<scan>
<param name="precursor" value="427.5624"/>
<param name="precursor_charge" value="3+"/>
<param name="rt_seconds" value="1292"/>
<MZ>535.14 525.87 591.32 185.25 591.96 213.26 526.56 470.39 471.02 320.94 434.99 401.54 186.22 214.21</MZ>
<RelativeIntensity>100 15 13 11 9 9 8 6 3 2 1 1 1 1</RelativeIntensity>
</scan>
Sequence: VLEAIDSDKYK
Match probability: 99%
Formula: C57H93N13O20
Error: -0.5 ppm
Matched intensity: 85%
Backbone bonds with an ion: 3 of 10
Source protein: 2,3-bisphosphoglycerate-independent phosphoglycerate mutase (gpmI, A0AAC9QRA7)
Position in protein: 380-390
Neutral mass: 1279.665 Da
Order not fixed by the main ion series: A4-K11
Ions assigned: 535.14 (y9²⁺), 525.87 (y9-H2O²⁺), 591.32 (y10²⁺), 185.25 (a2), 213.26 (b2), 470.39 (y8²⁺)

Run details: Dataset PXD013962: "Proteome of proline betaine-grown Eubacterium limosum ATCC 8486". Organism: Eubacterium limosum. The digestion used trypsin. Which instrument? Orbitrap Fusion. Fragment tolerance: 0.5 m/z.